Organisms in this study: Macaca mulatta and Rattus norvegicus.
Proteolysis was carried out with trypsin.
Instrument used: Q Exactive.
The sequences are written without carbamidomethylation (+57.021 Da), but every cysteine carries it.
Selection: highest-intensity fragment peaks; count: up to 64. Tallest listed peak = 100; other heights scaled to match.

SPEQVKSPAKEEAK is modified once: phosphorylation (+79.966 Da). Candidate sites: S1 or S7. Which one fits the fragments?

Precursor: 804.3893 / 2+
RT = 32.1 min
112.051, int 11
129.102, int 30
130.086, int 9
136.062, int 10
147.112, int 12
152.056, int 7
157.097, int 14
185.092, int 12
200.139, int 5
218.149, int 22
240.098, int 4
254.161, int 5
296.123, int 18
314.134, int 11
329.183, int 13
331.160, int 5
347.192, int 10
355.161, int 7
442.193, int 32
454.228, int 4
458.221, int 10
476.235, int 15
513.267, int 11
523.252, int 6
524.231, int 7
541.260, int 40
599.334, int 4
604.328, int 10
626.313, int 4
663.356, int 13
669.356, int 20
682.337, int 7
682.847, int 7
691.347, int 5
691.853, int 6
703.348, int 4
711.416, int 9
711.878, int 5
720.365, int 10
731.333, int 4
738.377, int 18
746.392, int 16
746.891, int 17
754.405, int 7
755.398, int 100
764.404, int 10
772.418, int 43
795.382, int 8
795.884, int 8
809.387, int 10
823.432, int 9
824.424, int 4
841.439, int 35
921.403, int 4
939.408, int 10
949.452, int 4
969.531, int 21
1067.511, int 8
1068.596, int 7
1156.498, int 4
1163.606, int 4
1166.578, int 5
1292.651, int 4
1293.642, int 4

S7, not S1, is consistent with b4 at 442.193, b5 at 541.260 and b6 at 669.356. SPEQVKS(+79.97)PAKEEAK, with S7 as the site.

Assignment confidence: very high
Matched peaks: 129.102 is y1-H2O; 130.086 is y1-NH3; 147.112 is y1; 157.097 is a2; 185.092 is b2; 200.139 is y2-H2O; 218.149 is y2; 296.123 is b3-H2O; 314.134 is b3; 329.183 is y3-H2O; 347.192 is y3; 355.161 is int(PEQ); 442.193 is b4; 454.228 is int(PEQV); 458.221 is y4-H2O; 476.235 is y4; 513.267 is a5; 523.252 is b5-H2O; 524.231 is b5-NH3; 541.260 is b5; 604.328 is y5; 626.313 is int(PAKEEA); 663.356 is y12-H3PO4++; 669.356 is b6; 711.878 is y13-H3PO4++; 731.333 is b13++; 738.377 is b7-H3PO4; 754.405 is y7-H2O; 755.398 is prec-H3PO4++; 772.418 is y7; 795.382 is prec-H2O++; 795.884 is prec-H2O++ isotope; 841.439 is y8-H3PO4; 921.403 is y8-H2O; 939.408 is y8; 969.531 is y9-H3PO4; 1067.511 is y9; 1068.596 is y10-H3PO4; 1163.606 is b11-H3PO4; 1166.578 is y10; 1292.651 is b12-H3PO4